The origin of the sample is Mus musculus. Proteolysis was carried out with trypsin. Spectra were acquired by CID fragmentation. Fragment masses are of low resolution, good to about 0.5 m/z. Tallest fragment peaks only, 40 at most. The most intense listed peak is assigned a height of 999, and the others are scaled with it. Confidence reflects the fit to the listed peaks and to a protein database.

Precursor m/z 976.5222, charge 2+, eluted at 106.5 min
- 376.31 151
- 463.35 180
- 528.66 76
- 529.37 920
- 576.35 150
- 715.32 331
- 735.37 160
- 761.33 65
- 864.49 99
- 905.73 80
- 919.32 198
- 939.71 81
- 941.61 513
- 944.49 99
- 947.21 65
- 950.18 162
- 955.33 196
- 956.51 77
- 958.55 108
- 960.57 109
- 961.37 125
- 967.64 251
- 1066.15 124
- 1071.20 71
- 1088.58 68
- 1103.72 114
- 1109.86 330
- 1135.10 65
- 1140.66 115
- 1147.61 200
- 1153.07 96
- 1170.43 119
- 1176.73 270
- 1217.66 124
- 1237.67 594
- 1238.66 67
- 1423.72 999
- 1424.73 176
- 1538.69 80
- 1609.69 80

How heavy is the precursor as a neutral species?
Subtract 1.00728 from the m/z and multiply the result by 2: 1951.030 Da.

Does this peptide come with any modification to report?
Yes (a TMT 6/10/11-plex tag on the N-terminus, carbamidomethylation on C10 and a TMT 6/10/11-plex tag on K12).

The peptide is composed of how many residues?
It has 12 residues.

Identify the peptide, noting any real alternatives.
(tmt)-LADWPYIEQC(cam)AK(tmt) (confidence 99%)

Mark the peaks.
376.31: y1 | 529.37: b3 | 715.32: b4 | 735.37: y4 | 864.49: y5 | 958.55: b6-17 | 960.57: y6-17 | 967.64: parent-18^2 | 1088.58: b7 | 1140.66: y7 | 1217.66: b8 | 1237.67: y8 | 1238.66: y8 13C | 1423.72: y9 | 1424.73: y9 13C | 1538.69: y10 | 1609.69: y11

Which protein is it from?
tRNA-dihydrouridine(47) synthase [NAD(P)(+)]-like (Dus3l, Q91XI1), residues 463 to 474.

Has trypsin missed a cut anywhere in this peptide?
Missed sites: 0.

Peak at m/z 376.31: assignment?
m/z 376.31 = y1; the last residue (K), charge 1+.

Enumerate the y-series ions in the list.
y1, y4, y5, y7, y8, y9, y10 and y11.